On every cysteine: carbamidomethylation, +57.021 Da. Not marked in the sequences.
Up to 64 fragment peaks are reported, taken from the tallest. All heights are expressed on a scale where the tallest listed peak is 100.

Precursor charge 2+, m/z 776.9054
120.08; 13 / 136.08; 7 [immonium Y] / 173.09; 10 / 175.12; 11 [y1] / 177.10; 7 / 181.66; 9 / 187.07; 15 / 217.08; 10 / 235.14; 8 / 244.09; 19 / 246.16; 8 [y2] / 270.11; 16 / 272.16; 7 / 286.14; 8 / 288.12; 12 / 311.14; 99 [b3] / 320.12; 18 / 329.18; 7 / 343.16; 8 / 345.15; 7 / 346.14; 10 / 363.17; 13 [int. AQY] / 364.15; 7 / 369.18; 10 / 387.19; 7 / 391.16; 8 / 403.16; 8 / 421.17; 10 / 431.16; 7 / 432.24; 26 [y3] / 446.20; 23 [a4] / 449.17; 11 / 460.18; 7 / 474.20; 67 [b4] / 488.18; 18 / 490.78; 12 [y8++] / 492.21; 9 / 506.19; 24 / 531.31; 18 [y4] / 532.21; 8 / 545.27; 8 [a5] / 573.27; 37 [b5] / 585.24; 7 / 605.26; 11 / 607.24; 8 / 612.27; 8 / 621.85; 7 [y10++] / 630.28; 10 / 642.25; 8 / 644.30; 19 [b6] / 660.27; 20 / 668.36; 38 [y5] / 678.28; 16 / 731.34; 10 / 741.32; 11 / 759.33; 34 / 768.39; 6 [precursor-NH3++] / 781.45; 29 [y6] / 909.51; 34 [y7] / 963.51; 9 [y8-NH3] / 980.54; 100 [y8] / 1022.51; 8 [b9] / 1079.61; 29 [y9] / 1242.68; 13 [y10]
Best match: [Gln->pyro-Glu]-QAQYVAQLHVWAR - high
Mods: cyclisation to pyroglutamate on the N-terminus
Elemental formula: C72H105N21O18
Calculated monoisotopic mass: 1551.7946 Da
Precursor mass error: +1.0 ppm
Bond coverage: 10 of 12
Measured neutral mass: 1551.796 Da
Residues whose order the peaks leave open: Q1-Q3

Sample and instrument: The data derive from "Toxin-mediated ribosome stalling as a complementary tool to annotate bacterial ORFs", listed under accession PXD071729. Material from Mycobacterium tuberculosis H37Rv was analysed. The digest was prepared with trypsin. Run on Orbitrap Eclipse.